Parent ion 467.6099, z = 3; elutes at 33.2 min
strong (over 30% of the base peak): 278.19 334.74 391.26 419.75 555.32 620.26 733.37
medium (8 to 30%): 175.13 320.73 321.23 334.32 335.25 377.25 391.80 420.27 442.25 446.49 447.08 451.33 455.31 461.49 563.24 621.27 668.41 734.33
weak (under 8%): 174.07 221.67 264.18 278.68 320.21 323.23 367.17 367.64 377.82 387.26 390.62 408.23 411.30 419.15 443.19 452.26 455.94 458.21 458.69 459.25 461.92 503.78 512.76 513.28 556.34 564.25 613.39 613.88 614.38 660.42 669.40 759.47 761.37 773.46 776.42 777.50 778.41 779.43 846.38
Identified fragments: y6 620.26 | b3++ 334.74 | y7 733.37 | b5++ 419.75 | b4++ 391.26 | b2++ 278.19 | b2 555.32 | b1 442.25 | y6 iso1 621.27 | y3 377.25 | b3 668.41 | y5 563.24 | y7 iso1 734.33 | y4-NH3 447.08 | y1 175.13 | y7++ 367.17 | b3 iso1 669.40 | b1 iso1 443.19 | b7++ 512.76 | y8 846.38 | b9++ 613.88 | y5 iso1 564.25
Proposed sequence: [TMTpro]-HLLIGVSSDR - 99%
Modifications: a TMTpro tag on the N-terminus | Elemental formula: C55[13C]7H106N16[15N]2O18 | Share of listed intensity explained: 69% | Backbone bonds with an ion: 7 of 9 | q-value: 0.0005 | Protein match: ATP synthase F(1) complex subunit gamma, mitochondrial (ATP5F1C, P36542) | Residues: 91-100 | Precursor neutral mass: 1399.808 Da

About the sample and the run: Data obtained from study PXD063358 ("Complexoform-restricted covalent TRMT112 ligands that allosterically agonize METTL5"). Sample origin: Homo sapiens. The sample: strain: Ramos; material: cells; extract: streptavidin enrichment of probe-labelled proteins (protein-directed ABPP); method: TMT multiplex, MS3, Orbitrap; multiplexed conditions: DMSO or competitors FWG-1A, FWG-1B, FWG-2A, FWG-2B (50 µM, 3 h) followed by alkyne probes FWG-3A, FWG-3B, FWG-4A, FWG-4B (10 µM, 1 h); fraction: 08. The proteins had been digested by trypsin. Fragmentation was done with CID. Expect fragment mass errors of up to 0.5 m/z.